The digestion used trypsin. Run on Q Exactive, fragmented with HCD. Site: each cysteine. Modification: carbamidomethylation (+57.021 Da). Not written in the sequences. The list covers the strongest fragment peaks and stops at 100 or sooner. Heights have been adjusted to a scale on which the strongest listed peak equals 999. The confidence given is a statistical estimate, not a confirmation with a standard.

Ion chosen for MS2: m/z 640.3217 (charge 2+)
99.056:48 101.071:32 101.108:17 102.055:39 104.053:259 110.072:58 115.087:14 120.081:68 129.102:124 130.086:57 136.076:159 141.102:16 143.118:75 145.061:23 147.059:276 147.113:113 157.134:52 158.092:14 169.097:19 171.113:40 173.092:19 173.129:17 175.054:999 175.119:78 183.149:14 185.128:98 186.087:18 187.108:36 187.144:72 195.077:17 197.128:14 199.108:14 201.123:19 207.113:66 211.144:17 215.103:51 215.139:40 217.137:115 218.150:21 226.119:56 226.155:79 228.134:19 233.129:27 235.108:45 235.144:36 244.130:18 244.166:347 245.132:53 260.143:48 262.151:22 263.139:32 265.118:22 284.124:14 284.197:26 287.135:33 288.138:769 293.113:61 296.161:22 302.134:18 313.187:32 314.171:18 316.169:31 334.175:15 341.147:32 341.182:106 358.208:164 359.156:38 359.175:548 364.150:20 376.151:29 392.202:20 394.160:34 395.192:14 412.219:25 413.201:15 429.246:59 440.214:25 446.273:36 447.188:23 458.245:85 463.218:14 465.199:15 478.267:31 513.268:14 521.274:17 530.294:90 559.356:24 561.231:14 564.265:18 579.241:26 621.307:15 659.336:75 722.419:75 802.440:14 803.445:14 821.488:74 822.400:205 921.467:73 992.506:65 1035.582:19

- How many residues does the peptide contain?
  The peptide has 11 residues.

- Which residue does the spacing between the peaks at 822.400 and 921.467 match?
  They sit 99.067 apart, and that matches valine (V) (residue mass 99.068).

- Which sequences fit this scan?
  [Carbamyl]-MIAVYETANPK [high, 90%]

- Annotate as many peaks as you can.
  * 175.05 = b1
* 288.14 = b2
* 359.18 = b3
* 244.17 = y2
* 147.06 = a1
* 104.05 = imm M
* 822.40 = y7
* 358.21 = y3
* 136.08 = imm Y
* 129.10 = y1-H2O
* 147.11 = y1
* 341.18 = y3-NH3
* 185.13 = int IA
* 530.29 = y5
* 458.25 = b4
* 226.16 = y2-H2O
* 659.34 = y6
* 143.12 = int AV-CO
* 921.47 = y8
* 992.51 = y9
* 293.11 = int YE
* 429.25 = y4
* 130.09 = y1-NH3
* 157.13 = int IA-CO
* 260.14 = a2
* 171.11 = int AV
* 102.06 = imm E
* 235.14 = int VY-CO
* 394.16 = int YET
* 287.14 = int TAN
* 263.14 = int VY
* 376.15 = int YET-H2O
* 284.20 = int IAV
* 412.22 = y4-NH3
* 265.12 = int YE-CO
* 173.09 = int TA
* 302.13 = int ETA
* 186.09 = int AN
* 101.11 = imm K
* 465.20 = int YETA
* 621.31 = b5
* 334.18 = int AVY
* 513.27 = y5-NH3
* 158.09 = int AN-CO
* 284.12 = int ETA-H2O
* 463.22 = int AVYE

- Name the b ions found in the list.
  b1, b2, b3, b4 and b5.